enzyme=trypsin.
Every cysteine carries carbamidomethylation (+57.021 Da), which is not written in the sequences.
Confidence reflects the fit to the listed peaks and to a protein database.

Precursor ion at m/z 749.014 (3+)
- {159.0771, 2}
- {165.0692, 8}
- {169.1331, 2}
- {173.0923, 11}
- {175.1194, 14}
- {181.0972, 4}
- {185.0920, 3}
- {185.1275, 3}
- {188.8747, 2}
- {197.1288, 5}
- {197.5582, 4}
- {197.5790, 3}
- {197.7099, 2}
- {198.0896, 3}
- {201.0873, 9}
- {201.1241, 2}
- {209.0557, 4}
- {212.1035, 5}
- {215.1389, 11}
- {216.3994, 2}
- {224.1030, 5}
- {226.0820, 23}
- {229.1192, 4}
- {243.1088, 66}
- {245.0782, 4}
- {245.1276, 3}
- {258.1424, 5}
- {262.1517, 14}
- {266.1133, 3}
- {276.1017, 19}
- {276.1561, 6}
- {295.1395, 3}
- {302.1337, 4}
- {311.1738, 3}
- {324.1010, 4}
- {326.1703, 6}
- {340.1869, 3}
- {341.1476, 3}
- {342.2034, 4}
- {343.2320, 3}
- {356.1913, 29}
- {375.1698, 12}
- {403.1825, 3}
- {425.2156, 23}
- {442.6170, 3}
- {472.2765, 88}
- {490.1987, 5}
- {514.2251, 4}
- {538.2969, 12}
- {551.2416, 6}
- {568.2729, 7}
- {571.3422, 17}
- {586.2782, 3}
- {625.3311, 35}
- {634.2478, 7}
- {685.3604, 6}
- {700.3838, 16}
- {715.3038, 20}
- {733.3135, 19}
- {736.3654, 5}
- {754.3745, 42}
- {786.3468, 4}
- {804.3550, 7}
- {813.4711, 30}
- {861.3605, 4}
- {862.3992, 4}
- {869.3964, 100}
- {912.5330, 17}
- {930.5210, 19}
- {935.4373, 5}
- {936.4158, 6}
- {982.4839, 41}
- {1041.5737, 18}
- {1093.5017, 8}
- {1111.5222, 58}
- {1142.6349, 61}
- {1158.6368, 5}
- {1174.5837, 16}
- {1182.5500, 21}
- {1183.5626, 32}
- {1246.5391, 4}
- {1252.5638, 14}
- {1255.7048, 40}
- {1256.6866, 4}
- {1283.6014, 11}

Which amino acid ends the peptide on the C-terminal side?
Arginine, i.e. R.

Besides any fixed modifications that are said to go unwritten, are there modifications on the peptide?
The answer is yes: oxidation on M1.

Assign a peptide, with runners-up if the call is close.
M[Oxidation]QVDGSVAGTTAEIDESLYSR
Reliability: very high

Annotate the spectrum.
175.1194 (y1 +R), 262.1517 (y2 +S), 425.2156 (y3 +Y), 538.2969 (y4 +L), 625.3311 (y5 +S), 754.3745 (y6 +E), 869.3964 (y7 +D), 982.4839 (y8 +I), 1111.5222 (y9 +E), 1182.5500 (y10 +A), 1283.6014 (y11 +T), 276.1017 (b2 +M[Oxidation]Q), 375.1698 (b3 +V), 490.1987 (b4 +D), 634.2478 (b6 +GS), 733.3135 (b7 +V), 804.3550 (b8 +A), 861.3605 (b9 +G), 245.1276 (y2-NH3), 736.3654 (y6-H2O), 1093.5017 (y9-H2O), 212.1035 (b2-CH4SO), 311.1738 (b3-CH4SO), 715.3038 (b7-H2O), 786.3468 (b8-H2O), 1246.5391 (b13-NH3), 159.0771 (internal-GT), 173.0923 (internal-TA), 201.0873 (internal-AE), 201.1241 (internal-SL), 229.1192 (internal-ID), 245.0782 (internal-DE), 258.1424 (internal-SVA), 302.1337 (internal-TAE), 403.1825 (internal-TTAE)

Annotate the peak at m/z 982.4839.
Peak at m/z 982.4839, assigned y8: the last 8 residues (IDESLYSR), charge 1+.

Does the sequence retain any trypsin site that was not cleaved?
No missed cleavages.

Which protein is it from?
Ubiquitin-activating enzyme E1 1 (SMACR_01774, A0A8S9A3E3), residues 15 to 35.